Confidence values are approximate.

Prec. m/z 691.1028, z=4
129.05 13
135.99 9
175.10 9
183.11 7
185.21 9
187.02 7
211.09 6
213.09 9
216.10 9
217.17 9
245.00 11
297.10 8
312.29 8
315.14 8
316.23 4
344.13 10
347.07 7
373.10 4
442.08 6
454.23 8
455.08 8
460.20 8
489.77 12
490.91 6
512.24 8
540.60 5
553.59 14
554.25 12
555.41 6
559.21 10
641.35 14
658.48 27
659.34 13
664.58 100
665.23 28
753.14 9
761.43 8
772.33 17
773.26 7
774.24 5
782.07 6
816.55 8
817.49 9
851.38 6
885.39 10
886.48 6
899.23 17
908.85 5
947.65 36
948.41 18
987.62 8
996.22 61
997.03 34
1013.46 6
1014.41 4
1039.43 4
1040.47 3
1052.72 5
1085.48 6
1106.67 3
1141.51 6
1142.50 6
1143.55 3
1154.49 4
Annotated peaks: 175.10 is y1; 187.02 is b2; 297.10 is b3-H2O; 315.14 is b3; 512.24 is y4; 559.21 is b5; 641.35 is y5; 664.58 is y18+++; 761.43 is y14++; 772.33 is y6; 773.26 is y6 isotope; 851.38 is b8-NH3; 885.39 is y7; 886.48 is y7 isotope; 899.23 is y16++; 947.65 is y17++; 996.22 is y18++; 1013.46 is y8; 1014.41 is y8 isotope; 1141.51 is y10
Candidate sequences:
  VSQMLVLPPFQGEGHGAQLMETVHR (very high)
PTMs: none | Chemical formula: C121H193N35O35S2 | Theoretical neutral mass: 2760.3840 Da | Error: -0.7 ppm | Share of listed intensity explained: 47% | Cleavages seen: 14 of 24 | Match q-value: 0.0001 | Observed mass: 2760.382 Da | Order taken from the database: V1-S2, M4-L5, V6-L7, F10-Q11, G12-H15, G16-A17, T22-H24

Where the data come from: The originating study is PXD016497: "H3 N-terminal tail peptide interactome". The material is from Xenopus laevis. Conditions of this sample: material: egg extract; extract: biotinylated H3.3 N-terminal tail peptide pull-down, streptavidin beads. Protease used: trypsin. Fragmentation: HCD; instrument: Orbitrap Fusion. Expect fragment mass errors of up to 0.5 m/z.